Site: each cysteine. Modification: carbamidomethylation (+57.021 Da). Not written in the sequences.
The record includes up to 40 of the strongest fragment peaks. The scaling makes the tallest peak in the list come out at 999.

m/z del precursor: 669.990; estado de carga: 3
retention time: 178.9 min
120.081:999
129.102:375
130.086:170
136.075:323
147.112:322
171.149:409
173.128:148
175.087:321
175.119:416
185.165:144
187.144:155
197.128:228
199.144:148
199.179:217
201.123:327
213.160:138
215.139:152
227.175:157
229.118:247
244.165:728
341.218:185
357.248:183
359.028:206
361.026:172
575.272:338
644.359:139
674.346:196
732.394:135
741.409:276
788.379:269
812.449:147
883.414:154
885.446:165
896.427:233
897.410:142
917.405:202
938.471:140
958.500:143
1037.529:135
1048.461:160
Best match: VVGGFDVLTAMENVESDPK selected as M+1
Confidence: strong, 90%
Other candidates: nothing close
Modifications: none | Backbone bonds with an ion: 8 of 18 | Source protein: RING-type E3 ubiquitin-protein ligase PPIL2 (PPIL2, Q13356) | Species: Homo sapiens | Observed mass: 2006.948 Da (M+1 peak) | Stretches of unproven order: G3-D6, L8-A10, N13-D17
Assignments: 120.081 -> imm(F), 129.102 -> y1-H2O, 130.086 -> y1-NH3, 147.112 -> y1, 171.149 -> a2, 185.165 -> int(VL-CO), 187.144 -> int(LT-CO), 197.128 -> int(LT-H2O), 199.144 -> b2, 201.123 -> int(VE-CO), 213.160 -> int(VL), 215.139 -> int(LT), 229.118 -> int(VE), 244.165 -> y2, 575.272 -> b6, 674.346 -> b7, 788.379 -> y7, 917.405 -> y8, 1048.461 -> y9

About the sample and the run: Biological source: Homo sapiens. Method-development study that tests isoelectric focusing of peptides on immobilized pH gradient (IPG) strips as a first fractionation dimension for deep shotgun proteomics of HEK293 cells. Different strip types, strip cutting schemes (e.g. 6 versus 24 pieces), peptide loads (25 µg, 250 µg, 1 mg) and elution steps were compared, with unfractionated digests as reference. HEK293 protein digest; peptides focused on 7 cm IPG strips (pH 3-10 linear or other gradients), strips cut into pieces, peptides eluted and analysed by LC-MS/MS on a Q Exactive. The sample: run type: fraction series; strain: HEK293; material: cells; dose: 250 µg peptide; fraction: 02. Digestion of the proteins employed trypsin. Fragmentation used: HCD.